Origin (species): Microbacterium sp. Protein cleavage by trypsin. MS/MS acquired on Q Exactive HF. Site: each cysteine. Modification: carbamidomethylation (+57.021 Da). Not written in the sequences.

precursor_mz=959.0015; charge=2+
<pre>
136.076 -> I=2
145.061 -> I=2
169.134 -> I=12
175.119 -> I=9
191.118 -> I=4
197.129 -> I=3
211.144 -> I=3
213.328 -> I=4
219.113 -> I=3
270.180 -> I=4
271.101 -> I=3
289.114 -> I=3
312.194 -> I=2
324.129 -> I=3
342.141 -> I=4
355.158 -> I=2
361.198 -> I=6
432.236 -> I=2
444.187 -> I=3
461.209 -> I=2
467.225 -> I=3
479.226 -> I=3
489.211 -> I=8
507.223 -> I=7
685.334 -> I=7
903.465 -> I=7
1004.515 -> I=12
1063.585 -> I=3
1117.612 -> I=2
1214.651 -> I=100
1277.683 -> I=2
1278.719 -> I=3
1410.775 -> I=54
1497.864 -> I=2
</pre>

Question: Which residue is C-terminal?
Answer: That is arginine (R).

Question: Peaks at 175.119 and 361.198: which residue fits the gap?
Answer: For a gap of 186.079, the match is tryptophan (W), with residue mass 186.079.

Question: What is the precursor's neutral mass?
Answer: Multiplying (m/z − 1.00728) by 2 gives a neutral mass of 1915.988 Da.

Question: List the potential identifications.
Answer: AFSGGSPVPLTTQELAWR
Certainty: 0.99
Also possible: -

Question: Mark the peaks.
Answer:
  145.061 int SG
  169.134 int PV-CO
  175.119 y1
  191.118 a2
  197.129 int PV
  211.144 int PL
  219.113 b2
  289.114 int SGGS
  312.194 int PLT
  361.198 y2
  432.236 y3
  479.226 a6
  489.211 b6-H2O
  507.223 b6
  685.334 b8-H2O
  903.465 y7
  1004.515 y8
  1214.651 y10
  1410.775 y12